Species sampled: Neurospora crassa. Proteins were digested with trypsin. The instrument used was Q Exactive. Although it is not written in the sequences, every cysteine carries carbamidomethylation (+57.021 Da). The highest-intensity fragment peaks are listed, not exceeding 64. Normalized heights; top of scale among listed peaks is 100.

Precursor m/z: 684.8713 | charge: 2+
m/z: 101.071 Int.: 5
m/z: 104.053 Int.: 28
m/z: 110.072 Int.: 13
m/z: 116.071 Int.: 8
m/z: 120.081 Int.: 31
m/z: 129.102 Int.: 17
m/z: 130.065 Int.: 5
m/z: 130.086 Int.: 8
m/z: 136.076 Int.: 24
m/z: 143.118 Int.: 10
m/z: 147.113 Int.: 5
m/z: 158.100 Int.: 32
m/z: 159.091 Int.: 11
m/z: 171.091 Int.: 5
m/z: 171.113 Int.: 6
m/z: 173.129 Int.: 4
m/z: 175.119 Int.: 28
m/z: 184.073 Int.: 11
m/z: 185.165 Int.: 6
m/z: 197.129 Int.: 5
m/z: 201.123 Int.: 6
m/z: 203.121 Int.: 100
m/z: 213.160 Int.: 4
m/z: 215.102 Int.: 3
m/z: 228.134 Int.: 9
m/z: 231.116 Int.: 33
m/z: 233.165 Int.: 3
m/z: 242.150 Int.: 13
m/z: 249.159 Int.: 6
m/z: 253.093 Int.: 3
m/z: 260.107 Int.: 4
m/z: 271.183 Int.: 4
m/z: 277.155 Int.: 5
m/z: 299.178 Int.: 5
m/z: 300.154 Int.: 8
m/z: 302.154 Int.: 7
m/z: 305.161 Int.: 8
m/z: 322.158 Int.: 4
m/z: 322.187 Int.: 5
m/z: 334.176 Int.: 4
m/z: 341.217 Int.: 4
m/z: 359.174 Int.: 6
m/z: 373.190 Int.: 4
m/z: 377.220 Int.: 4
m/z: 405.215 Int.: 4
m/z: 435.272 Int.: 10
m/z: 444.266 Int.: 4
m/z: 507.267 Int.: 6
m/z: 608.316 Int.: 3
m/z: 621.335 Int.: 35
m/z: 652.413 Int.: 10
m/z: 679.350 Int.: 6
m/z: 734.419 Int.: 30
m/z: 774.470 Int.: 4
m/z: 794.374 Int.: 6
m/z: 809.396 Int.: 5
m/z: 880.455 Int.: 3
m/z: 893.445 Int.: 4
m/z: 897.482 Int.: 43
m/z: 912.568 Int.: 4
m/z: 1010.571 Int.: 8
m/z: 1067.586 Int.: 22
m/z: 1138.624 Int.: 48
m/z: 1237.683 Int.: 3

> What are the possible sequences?
MVAGLYLGEIFR
Probability correct: 0.99
Not ruled out: none found

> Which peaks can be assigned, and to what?
y1 (175.119) | y2 (322.187) | y3 (435.272) | y5 (621.335) | y6 (734.419) | y7 (897.482) | y8 (1010.571) | y9 (1067.586) | y10 (1138.624) | y11 (1237.683) | b2 (231.116) | b3 (302.154) | b4 (359.174) | y2-NH3 (305.161) | y7-NH3 (880.455) | a2 (203.121) | VA-CO internal (143.118) | VA internal (171.113) | VAG internal (228.134) | AGL internal (242.150) | LY-CO internal (249.159) | LY internal (277.155) | LGE internal (300.154) | GLY internal (334.176) | VAGL internal (341.217) | AGLY internal (405.215) | imm(M) (104.053) | imm(F) (120.081) | imm(Y) (136.076)

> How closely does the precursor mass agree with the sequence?
+0.7 ppm, based on a calculated m/z of 684.8708.

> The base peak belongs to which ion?
That peak, m/z 203.121, is a2: the first 2 residues (MV), charge 1+, minus CO.

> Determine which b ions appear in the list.
b2, b3 and b4.

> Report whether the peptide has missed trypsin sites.
No site was missed.